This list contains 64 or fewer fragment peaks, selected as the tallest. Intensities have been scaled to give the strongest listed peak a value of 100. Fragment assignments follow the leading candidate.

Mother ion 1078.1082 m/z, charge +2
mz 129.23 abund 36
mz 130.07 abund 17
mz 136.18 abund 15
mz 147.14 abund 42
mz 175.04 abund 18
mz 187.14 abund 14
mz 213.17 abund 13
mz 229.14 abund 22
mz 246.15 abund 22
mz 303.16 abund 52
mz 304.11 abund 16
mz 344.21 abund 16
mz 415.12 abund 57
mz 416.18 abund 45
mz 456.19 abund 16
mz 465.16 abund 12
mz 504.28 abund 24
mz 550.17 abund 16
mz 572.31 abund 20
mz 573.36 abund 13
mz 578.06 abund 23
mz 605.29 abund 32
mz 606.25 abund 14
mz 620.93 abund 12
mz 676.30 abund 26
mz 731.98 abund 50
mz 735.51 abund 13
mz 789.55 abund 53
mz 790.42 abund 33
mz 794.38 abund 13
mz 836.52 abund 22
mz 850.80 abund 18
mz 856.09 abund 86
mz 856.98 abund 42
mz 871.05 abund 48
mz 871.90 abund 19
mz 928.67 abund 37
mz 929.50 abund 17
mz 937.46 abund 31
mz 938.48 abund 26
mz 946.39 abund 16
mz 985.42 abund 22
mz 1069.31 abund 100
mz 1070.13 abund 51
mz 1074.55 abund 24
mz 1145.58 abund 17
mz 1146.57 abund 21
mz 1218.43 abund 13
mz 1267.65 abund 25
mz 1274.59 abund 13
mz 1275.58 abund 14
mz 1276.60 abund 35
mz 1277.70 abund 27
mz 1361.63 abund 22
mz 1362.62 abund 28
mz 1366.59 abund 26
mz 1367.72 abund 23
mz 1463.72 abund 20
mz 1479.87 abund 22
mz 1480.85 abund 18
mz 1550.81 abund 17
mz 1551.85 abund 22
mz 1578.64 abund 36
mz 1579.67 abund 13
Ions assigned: nothing assigned
Possible peptides: unknown

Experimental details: Cleavage enzyme: trypsin. Instrument and fragmentation method: Orbitrap Fusion, HCD. Fragment masses are of low resolution, good to about 0.5 m/z.